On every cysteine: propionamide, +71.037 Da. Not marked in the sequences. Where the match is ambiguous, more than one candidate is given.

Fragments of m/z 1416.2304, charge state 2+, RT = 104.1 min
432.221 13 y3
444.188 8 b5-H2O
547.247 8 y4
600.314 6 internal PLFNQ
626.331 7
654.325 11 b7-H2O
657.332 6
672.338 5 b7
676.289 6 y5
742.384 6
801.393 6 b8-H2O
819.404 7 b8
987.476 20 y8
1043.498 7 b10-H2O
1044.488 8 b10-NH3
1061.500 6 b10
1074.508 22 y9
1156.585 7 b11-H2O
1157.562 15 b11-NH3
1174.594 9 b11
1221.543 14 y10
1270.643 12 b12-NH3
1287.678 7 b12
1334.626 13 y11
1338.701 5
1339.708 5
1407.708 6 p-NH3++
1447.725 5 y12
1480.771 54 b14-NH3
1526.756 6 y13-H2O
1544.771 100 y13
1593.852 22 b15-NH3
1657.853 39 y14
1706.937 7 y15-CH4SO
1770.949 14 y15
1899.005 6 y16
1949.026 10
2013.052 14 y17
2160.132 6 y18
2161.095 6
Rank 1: EFGAGPLFNQILPLLM(+15.99)SPTLEDQER
Posterior probability: 99%
Modified residues: oxidation on M16 | Chemical formula: C127H199N31O40S | Monoisotopic mass: 2830.4211 Da | Intensity explained: 91% | Bonds covered: 14 of 24 | Source protein: Splicing factor 3B subunit 1 (SF3B1, O75533) | Position in protein: 525-549 | Precursor neutral mass: 2830.446 Da

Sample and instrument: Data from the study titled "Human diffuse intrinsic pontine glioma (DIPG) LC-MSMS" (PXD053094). Taxonomy: Homo sapiens. Sample conditions: material: anti-Flag immunoprecipitate from whole-cell lysate; extract: Flag affinity pull-down, SDS-PAGE gel bands. The proteins had been digested by trypsin. Run on Q Exactive HF, fragmented with HCD.